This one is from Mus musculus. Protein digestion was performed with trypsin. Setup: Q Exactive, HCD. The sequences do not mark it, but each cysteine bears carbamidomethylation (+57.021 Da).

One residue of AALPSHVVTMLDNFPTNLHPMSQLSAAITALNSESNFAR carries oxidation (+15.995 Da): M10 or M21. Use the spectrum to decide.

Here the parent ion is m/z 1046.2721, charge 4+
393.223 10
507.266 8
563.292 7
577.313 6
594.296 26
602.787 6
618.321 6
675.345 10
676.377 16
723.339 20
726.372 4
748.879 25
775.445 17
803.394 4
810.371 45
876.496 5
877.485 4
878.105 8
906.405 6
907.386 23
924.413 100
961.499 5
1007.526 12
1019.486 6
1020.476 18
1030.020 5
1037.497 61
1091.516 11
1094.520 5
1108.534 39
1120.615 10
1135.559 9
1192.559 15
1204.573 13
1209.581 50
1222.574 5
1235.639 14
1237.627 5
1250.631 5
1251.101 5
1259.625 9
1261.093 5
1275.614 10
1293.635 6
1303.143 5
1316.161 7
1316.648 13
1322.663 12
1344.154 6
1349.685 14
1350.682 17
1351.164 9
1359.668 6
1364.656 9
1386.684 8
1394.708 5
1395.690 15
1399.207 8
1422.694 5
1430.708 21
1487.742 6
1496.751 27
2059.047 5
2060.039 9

The modification is placed on M21, which gives AALPSHVVTMLDNFPTNLHPM[Oxidation]SQLSAAITALNSESNFAR. Fits M21, not M10: b14++ at 748.879, b12 at 1235.639 and b14 at 1496.751.

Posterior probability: 99%
Annotated peaks:
393.223	y3 +FAR
507.266	y4 +N
594.296	y5 +S
723.339	y6 +E
810.371	y7 +S
924.413	y8 +N
1037.497	y9 +L
1108.534	y10 +A
1209.581	y11 +T
1322.663	y12 +I
577.313	b6
676.377	b7 +V
775.445	b8 +V
876.496	b9 +T
1007.526	b10 +M
1120.615	b11 +L
1235.639	b12 +D
618.321	b12++
1349.685	b13 +N
675.345	b13++
1496.751	b14 +F
748.879	b14++
961.499	b18++
2059.047	b19 +H
1030.020	b19++
1316.161	b24++
1359.668	b25++ +S
1430.708	b27++ +AA
906.405	y8-H2O
907.386	y8-NH3
1019.486	y9-H2O
1020.476	y9-NH3
1091.516	y10-NH3
1192.559	y11-NH3
2060.039	y20-CH4SO
1251.101	b23-NH3++
1351.164	b25-NH3++
1386.684	b26-NH3++
563.292	int PTNLH
1350.682	b13 isotope